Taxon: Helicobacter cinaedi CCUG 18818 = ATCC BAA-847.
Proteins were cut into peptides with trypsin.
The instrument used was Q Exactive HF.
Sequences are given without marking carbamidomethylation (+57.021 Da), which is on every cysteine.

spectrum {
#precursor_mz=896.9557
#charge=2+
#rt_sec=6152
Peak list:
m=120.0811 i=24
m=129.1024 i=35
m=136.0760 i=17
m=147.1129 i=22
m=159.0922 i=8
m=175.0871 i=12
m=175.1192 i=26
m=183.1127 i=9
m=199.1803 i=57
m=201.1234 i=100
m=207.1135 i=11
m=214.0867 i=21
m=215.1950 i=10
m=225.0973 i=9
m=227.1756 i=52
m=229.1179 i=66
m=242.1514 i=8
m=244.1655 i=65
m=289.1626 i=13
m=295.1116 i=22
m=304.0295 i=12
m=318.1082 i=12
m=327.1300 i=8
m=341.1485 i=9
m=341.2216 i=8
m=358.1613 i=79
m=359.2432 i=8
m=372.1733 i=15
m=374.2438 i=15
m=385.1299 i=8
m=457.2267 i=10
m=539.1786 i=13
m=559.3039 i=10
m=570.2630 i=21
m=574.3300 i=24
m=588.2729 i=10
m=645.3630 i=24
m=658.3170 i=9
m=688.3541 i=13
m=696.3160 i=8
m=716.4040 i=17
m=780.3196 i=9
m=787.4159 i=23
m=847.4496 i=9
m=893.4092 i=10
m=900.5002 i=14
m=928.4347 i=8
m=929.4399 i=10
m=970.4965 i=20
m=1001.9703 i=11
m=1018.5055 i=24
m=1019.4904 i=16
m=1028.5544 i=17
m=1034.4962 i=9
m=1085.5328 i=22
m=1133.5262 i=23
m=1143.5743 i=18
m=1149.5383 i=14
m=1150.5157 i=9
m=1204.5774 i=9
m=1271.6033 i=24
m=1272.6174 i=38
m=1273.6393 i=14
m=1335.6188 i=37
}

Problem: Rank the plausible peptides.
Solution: IIFM[Oxidation]EDGAIVEESVPK (high)

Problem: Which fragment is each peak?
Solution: 147.1129: y1; 244.1655: y2; 559.3039: y5; 688.3541: y6; 787.4159: y7; 900.5002: y8; 1028.5544: y10; 1143.5743: y11; 1272.6174: y12; 227.1756: b2; 374.2438: b3; 893.4092: b8; 129.1024: y1-H2O; 199.1803: a2; 242.1514: GAI internal; 358.1613: VEE internal; 539.1786: FM[Oxidation]ED internal; 120.0811: immonium F